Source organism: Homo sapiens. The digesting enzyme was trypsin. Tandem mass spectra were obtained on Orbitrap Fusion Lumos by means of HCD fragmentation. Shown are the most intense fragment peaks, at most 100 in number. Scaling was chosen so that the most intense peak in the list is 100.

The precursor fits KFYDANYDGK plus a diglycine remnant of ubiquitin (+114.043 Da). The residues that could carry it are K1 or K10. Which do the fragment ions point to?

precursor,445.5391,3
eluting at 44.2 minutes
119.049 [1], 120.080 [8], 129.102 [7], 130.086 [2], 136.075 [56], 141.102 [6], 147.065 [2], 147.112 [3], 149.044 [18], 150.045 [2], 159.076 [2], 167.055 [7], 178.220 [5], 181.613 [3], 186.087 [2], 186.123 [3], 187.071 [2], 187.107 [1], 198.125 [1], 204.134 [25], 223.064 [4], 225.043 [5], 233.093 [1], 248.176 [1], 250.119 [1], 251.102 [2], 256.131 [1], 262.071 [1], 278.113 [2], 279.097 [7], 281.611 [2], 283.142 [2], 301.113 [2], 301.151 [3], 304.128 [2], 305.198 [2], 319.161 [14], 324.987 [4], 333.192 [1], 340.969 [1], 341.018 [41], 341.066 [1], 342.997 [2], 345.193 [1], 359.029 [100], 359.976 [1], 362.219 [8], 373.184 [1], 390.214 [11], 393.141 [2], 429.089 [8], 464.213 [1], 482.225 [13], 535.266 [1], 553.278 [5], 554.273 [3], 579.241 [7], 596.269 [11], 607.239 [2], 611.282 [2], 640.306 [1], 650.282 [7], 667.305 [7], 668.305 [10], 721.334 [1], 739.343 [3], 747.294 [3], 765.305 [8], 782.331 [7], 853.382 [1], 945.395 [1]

With the modification at K1, the peptide reads K[GG]FYDANYDGK. Supporting ion data: y2 at 204.134, y3 at 319.161 and y4 at 482.225. Fit: K1, not K10.

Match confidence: 0.99
Peaks accounted for: imm. F = 120.080, y1-H2O = 129.102, y1-NH3 = 130.086, imm. Y = 136.075, y1 = 147.112, int(DA-CO) = 159.076, int(AN) = 186.087, y2-H2O = 186.123, int(DA) = 187.071, y2-NH3 = 187.107, y2 = 204.134, int(NY-CO) = 250.119, int(YD-CO) = 251.102, int(NY) = 278.113, int(YD) = 279.097, int(DAN) = 301.113, y3-H2O = 301.151, y3 = 319.161, a2 = 362.219, b2-NH3 = 373.184, b2 = 390.214, int(NYD) = 393.141, y4-H2O = 464.213, y4 = 482.225, b3-H2O = 535.266, b3 = 553.278, y5-NH3 = 579.241, y5 = 596.269, a4 = 640.306, y6 = 667.305, b4 = 668.305, b5-H2O = 721.334, b5 = 739.343, y7-NH3 = 765.305, y7 = 782.331, b6 = 853.382, y8 = 945.395